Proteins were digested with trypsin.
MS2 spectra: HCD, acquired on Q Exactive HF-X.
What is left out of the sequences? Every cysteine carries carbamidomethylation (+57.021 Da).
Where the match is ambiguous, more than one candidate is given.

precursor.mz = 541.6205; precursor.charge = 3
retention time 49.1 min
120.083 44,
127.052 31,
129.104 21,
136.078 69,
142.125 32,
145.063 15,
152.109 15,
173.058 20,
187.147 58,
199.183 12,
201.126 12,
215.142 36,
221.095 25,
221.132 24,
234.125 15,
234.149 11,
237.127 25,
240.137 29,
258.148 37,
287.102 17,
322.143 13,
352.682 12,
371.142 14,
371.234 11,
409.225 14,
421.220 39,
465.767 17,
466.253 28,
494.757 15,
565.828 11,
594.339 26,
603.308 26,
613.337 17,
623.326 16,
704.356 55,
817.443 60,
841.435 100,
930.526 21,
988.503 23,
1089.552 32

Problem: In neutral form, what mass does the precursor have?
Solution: Computed: 1621.840 Da. Method: (m/z − 1.00728) × 3.

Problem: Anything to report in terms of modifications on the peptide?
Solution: No reportable modification.

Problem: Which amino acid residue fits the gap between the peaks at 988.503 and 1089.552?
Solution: Here the gap is 101.049, a match for threonine (T) with its residue mass of 101.048.

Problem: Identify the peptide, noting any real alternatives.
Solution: LTYGVTFPMHEISK (near certain)

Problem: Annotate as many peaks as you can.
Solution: {"y2 +SK": 234.149, "y5 +HEI": 613.337, "y7 +PM": 841.435, "y7 2+": 421.220, "y8 +F": 988.503, "y8 2+": 494.757, "y9 +T": 1089.552, "y11 2+ +GV": 623.326, "b2 +LT": 215.142, "y1-H2O": 129.104, "a2": 187.147, "int VT": 201.126, "int YG": 221.095, "int GVT-H2O": 240.137, "int GVT": 258.148, "int TYG": 322.143, "immonium F": 120.083, "immonium Y": 136.078}

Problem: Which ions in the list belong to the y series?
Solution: y2, y5, y7, y8, y9 and y11.

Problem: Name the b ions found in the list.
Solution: b2.